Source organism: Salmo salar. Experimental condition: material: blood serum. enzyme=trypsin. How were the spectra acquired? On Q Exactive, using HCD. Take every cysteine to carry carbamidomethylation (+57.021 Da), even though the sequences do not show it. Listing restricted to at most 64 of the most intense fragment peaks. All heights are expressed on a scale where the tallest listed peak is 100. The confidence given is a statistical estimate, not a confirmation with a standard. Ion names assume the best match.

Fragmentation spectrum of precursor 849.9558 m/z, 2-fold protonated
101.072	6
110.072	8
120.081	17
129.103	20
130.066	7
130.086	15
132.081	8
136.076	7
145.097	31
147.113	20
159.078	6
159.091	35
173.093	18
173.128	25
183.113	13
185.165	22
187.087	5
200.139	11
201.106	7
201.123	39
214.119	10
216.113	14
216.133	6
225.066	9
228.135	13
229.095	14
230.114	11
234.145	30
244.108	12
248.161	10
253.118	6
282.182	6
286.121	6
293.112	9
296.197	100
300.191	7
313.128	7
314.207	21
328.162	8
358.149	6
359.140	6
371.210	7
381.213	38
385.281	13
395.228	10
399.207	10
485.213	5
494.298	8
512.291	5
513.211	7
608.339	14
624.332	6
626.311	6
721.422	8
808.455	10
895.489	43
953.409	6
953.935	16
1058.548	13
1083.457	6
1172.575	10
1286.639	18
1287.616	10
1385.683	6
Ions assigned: 120.08 [immonium F] | 129.10 [y1-H2O] | 130.09 [y1-NH3] | 136.08 [immonium Y] | 147.11 [y1] | 173.13 [a2] | 183.11 [b2-H2O] | 200.14 [LN-CO internal] | 201.12 [b2] | 214.12 [VN internal] | 216.13 [y2-H2O] | 228.14 [LN internal] | 229.10 [NN internal] | 234.15 [y2] | 282.18 [SLV-H2O internal] | 296.20 [b3-H2O] | 300.19 [SLV internal] | 314.21 [b3] | 328.16 [VNN internal] | 381.21 [y3] | 494.30 [y4] | 608.34 [y5] | 624.33 [b6-NH3] | 721.42 [y6] | 808.46 [y7] | 895.49 [y8] | 1058.55 [y9] | 1286.64 [y11]
Proposed sequence: LSLVNNYSSLNIFSK
How sure: confident, 99%
Mods: none
Calculated mass: 1697.8988 Da
Explained intensity: 60%
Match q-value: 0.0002
Protein: Apolipoprotein M (LOC106571128, A0A1S3M8M8)
Species: Salmo salar
Observed mass: 1697.897 Da